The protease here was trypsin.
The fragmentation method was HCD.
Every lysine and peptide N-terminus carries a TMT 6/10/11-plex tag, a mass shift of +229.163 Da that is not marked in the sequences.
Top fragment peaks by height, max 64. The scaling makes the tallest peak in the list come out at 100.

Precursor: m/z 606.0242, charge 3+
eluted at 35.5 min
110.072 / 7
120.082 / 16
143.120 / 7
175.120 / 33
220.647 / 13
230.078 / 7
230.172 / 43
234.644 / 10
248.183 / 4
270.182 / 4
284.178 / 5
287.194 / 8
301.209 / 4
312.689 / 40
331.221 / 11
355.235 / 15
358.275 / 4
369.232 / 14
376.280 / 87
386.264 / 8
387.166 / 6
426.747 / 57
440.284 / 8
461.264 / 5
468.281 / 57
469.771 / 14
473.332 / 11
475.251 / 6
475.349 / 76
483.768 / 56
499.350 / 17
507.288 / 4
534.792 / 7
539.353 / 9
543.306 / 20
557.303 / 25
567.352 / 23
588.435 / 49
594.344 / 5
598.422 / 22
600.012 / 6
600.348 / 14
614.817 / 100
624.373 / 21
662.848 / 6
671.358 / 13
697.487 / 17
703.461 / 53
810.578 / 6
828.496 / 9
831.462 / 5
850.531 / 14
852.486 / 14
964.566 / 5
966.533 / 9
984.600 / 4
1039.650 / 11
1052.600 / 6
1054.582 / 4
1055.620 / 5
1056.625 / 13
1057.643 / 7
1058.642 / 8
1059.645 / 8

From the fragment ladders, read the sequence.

For precursor m/z 606.0242 and charge 3+: neutral mass 1815.051 Da.

In the y series, reading runs from the C-terminus and begins at water plus a proton (19.018):
y1 376.280: +357.262 = K(+229.16)
y2 475.349: +99.069 = V
y3 588.435: +113.086 = L/I
y4 703.461: +115.026 = D
y5 850.531: +147.070 = F
y6 964.566: +114.035 = N
How far from the last y ion to MH+? 851.49 = a gap of unknown composition

Beginning at a proton (1.007), read the b ions from the N-terminus:
b1 331.221: +330.214 = T with the terminal +229.16
b2 468.281: +137.060 = H
b3 567.352: +99.071 = V
b4 624.373: +57.021 = G
b6 852.486: +228.113 = possibly D + L/I, or E + V, or M + P (order not shown)
b7 966.533: +114.047 = N

Putting the steps together: THVG[228.113]NFDLVK. This is not a full sequence. Leu and Ile weigh the same, so both are written L.

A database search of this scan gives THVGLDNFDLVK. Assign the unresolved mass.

- LD: calculated 228.111, observed 228.113
Peptide mass: 1815.030 Da (calculated).

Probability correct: 0.99
What each peak is:
- 110.072: imm H
- 120.082: imm F
- 230.078: internal DN
- 230.172: tag ion
- 234.644: b2++
- 270.182: internal VGL
- 284.178: b3++
- 312.689: b4++
- 331.221: b1
- 369.232: b5++
- 376.280: y1
- 426.747: b6++
- 440.284: a2
- 468.281: b2
- 475.251: b7-NH3++
- 475.349: y2
- 483.768: b7++
- 539.353: a3
- 557.303: b8++
- 567.352: b3
- 588.435: y3
- 600.348: precursor-NH3+++
- 614.817: b9++
- 624.373: b4
- 662.848: b10-NH3++
- 671.358: b10++
- 703.461: y4
- 850.531: y5
- 852.486: b6
- 964.566: y6
- 966.533: b7